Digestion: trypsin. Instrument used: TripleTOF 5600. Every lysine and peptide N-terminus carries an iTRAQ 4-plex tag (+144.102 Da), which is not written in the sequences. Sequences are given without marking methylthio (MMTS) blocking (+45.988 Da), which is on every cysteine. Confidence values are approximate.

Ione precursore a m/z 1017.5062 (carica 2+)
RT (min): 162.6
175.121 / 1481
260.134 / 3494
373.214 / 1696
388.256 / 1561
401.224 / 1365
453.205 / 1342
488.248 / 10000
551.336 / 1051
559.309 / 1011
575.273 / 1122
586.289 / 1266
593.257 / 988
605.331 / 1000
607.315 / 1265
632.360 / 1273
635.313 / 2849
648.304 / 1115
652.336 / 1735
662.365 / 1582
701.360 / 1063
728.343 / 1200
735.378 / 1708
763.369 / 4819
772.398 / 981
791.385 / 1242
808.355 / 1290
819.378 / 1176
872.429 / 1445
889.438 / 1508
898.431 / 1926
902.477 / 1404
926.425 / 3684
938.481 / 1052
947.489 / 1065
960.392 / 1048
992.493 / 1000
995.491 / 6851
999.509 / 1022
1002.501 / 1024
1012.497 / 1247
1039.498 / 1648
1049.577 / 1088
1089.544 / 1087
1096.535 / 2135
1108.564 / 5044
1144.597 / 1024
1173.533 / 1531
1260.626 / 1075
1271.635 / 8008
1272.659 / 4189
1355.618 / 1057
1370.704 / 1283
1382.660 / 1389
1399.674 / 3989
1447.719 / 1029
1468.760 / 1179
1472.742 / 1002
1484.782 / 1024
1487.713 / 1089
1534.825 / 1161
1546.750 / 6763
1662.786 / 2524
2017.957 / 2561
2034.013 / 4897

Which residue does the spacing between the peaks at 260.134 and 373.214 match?
Between the peaks lies a gap of 113.080, matching leucine or isoleucine (L/I), for which the residue mass is 113.084.

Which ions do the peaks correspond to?
ion	m/z
y1	175.121
y3	453.205
y7	938.481
y8	995.491
y9	1108.564
y10	1271.635
y11	1399.674
y12	1546.750
b1	260.134
b2	373.214
b3	488.248
b4	635.313
b5	763.369
b6	926.425
b7	1039.498
b8	1096.535
b10	1355.618
y11-NH3	1382.660
a4	607.315
a5	735.378
a6	898.431

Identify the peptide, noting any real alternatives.
DLDFQYLGMQILYDR - 99%